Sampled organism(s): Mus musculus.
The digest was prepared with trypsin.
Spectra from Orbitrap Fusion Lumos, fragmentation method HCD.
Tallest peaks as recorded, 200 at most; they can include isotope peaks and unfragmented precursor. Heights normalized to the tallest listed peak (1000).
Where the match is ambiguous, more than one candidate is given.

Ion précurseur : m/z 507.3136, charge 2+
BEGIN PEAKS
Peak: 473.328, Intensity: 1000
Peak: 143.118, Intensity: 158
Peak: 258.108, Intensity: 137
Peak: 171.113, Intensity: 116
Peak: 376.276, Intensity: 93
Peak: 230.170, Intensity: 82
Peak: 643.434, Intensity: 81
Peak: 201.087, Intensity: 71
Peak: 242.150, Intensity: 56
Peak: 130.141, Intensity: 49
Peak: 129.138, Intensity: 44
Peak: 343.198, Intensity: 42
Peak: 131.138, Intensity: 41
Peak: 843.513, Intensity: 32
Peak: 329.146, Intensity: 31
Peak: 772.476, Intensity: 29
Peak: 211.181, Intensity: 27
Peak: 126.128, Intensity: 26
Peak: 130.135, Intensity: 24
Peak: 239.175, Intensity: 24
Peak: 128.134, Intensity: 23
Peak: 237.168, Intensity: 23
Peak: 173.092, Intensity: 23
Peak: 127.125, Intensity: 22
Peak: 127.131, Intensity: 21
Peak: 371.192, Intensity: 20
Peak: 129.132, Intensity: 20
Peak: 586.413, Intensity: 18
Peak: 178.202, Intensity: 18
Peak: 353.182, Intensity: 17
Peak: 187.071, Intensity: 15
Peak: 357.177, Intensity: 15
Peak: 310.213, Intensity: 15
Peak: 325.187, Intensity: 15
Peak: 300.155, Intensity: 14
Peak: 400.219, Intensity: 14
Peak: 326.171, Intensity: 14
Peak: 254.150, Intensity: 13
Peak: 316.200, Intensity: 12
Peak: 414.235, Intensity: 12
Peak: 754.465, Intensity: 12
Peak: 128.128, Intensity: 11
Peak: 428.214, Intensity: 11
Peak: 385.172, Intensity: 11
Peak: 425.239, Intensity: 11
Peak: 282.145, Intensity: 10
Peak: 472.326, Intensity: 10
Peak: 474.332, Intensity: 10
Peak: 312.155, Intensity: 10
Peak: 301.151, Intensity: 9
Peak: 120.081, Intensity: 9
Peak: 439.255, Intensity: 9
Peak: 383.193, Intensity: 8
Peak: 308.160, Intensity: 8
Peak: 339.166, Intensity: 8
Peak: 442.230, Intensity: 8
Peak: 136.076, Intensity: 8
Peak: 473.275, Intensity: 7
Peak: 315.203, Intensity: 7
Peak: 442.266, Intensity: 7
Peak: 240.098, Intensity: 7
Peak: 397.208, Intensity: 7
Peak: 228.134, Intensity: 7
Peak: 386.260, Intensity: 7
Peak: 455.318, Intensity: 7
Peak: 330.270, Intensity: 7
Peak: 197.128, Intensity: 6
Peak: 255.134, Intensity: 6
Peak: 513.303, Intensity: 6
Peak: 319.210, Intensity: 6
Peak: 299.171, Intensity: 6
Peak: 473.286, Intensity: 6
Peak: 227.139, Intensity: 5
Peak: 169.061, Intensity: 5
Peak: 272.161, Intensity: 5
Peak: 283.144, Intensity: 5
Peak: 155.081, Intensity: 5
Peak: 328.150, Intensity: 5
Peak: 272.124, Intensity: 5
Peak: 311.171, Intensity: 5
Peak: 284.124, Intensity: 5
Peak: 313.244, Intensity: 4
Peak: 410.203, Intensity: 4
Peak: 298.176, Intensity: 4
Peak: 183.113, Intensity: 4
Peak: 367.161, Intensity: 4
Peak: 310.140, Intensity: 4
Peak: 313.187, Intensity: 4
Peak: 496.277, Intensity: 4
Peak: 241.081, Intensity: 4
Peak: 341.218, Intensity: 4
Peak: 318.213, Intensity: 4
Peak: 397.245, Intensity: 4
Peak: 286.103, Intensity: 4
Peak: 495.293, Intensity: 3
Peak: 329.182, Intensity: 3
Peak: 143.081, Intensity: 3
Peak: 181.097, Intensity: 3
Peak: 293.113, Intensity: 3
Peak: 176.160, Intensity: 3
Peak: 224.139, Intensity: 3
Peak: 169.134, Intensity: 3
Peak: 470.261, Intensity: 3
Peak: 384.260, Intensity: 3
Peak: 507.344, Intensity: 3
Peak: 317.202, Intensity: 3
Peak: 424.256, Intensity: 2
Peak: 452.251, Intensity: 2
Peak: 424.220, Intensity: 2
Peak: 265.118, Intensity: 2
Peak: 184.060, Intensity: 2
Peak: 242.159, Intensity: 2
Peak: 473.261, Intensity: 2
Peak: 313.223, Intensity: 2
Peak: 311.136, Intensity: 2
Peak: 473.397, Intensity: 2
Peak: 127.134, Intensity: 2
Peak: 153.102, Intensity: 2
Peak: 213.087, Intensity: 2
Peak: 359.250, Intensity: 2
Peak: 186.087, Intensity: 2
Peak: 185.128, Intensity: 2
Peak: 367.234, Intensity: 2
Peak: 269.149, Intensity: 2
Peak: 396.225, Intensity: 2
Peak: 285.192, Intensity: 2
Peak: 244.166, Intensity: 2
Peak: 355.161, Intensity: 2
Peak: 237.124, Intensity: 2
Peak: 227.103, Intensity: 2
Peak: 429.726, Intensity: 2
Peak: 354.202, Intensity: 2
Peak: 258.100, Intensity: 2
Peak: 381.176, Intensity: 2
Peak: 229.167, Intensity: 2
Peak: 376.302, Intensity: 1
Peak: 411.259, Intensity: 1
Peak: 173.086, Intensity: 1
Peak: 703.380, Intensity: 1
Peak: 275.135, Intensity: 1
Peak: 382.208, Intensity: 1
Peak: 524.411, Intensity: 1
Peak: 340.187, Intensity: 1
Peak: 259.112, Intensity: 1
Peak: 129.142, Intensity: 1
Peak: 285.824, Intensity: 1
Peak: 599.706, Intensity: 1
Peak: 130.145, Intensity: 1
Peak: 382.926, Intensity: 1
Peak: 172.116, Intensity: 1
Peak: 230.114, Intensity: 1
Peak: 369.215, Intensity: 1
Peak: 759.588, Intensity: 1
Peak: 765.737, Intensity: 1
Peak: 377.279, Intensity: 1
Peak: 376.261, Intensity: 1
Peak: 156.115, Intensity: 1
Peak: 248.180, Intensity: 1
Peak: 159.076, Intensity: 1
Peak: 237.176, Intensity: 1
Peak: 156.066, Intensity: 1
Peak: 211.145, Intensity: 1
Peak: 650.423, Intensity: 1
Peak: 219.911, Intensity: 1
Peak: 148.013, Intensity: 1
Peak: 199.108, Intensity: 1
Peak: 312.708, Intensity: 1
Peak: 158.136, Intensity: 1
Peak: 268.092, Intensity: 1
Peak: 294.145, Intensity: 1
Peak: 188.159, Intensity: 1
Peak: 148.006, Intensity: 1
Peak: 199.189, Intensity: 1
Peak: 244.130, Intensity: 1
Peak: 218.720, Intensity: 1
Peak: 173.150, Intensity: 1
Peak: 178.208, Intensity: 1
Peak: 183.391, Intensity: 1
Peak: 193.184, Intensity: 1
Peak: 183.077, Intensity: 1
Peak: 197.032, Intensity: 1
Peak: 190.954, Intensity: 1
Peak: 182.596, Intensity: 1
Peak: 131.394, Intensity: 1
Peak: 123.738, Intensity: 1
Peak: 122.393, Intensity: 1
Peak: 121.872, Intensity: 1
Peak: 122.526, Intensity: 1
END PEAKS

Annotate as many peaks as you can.
- 376.276: y1 +K(tmt)
- 473.328: y2 +P
- 586.413: y3 +I
- 643.434: y4 +G
- 772.476: y5 +E
- 843.513: y6 +A
- 171.113: b2 +AV
- 242.150: b3 +A
- 371.192: b4 +E
- 428.214: b5 +G
- 359.250: y1-17
- 455.318: y2-18
- 754.465: y5-18
- 153.102: b2-18
- 224.139: b3-18
- 353.182: b4-18
- 410.203: b5-18
- 143.118: a2
- 343.198: a4
- 400.219: a5
- 159.076: int(EG-28)
- 169.061: int(EG-18)
- 173.092: int(AE-28)
- 183.077: int(AE-18)
- 187.071: int(EG)
- 201.087: int(AE)
- 211.145: int(IP)
- 240.098: int(AEG-18)
- 258.108: int(AEG)
- 282.145: int(VAE-18)
- 300.155: int(VAE)
- 357.177: int(VAEG)
- 397.208: int(EGIP)
- 230.170: intact tag
- 126.128: reporter ion
- 127.125: reporter ion
- 127.131: reporter ion
- 127.134: reporter ion
- 128.128: reporter ion
- 128.134: reporter ion
- 129.132: reporter ion
- 129.138: reporter ion
- 129.142: reporter ion
- 130.135: reporter ion
- 130.141: reporter ion
- 130.145: reporter ion
- 131.138: reporter ion
- 172.116: b2 13C
- 259.112: int(AEG) 13C
- 377.279: y1 13C
- 474.332: y2 13C

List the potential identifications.
AVAEGIPK(tmt)
How sure: confident, 99%

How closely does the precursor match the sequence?
That is an error of +0.7 ppm, since the calculated m/z is 507.3133.